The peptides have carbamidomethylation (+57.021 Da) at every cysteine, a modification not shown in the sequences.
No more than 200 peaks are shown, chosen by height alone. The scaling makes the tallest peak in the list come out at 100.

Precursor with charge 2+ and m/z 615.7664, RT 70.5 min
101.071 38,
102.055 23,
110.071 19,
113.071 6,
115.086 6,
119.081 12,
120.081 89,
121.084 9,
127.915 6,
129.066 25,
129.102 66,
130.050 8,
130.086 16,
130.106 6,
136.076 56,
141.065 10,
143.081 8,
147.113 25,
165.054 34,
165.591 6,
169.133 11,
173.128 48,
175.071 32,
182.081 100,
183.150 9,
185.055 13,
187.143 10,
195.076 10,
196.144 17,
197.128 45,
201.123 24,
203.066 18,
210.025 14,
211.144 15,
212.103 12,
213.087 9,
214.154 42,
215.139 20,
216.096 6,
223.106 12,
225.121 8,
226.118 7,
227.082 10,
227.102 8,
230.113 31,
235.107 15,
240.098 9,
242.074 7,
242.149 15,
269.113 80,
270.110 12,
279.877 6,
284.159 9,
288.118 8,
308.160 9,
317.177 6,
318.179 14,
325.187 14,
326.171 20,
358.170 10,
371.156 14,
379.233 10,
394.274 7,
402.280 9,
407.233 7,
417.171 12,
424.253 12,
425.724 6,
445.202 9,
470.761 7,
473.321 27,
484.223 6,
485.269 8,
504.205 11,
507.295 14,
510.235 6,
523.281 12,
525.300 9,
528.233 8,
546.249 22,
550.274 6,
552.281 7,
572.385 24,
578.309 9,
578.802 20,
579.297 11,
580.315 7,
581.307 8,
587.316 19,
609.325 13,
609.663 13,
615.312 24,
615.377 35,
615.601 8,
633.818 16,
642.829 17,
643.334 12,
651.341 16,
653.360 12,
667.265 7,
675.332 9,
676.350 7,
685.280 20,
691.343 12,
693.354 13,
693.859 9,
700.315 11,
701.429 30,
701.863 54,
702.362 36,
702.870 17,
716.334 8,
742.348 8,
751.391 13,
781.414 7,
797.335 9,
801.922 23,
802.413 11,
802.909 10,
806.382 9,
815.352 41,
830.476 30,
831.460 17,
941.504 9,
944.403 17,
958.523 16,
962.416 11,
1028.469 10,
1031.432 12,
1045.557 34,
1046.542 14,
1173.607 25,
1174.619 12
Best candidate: DSGGKTPGDFSY
Confidence: confident
Mods: none
Formula: C53H75N13O21
Calculated mass: 1229.5200 Da
Precursor error: -1.5 ppm
Intensity explained: 27%
Bond coverage: 7 of 11
Protein: Microtubule-associated protein 1B (MAP1B, P46821)
Protein positions: 1859-1870
Peptide ends: one end was not made by the enzyme
Stretches of unproven order: D1-S2, G3-K5, P7-G8
Assignments:
120.08	imm F
121.08	imm F 13C
136.08	imm Y
175.07	a2
182.08	y1
185.06	b2-H2O
203.07	b2
242.07	b3-H2O
269.11	y2
270.11	int(PGD)
371.16	int(TPGD)
445.20	b5
504.21	int(PGDFS)
528.23	b6-H2O
546.25	b6
667.27	y6-H2O
685.28	y6
700.32	b8
797.34	b9-H2O
815.35	b9
944.40	b10-H2O
962.42	b10
1028.47	y10
1031.43	b11-H2O

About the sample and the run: The material is from Homo sapiens. Sample conditions: material: brain; extract: sarkosyl-insoluble fraction; method: label-free LC-MS/MS, Q Exactive Plus. Enzyme: trypsin. These are HCD spectra.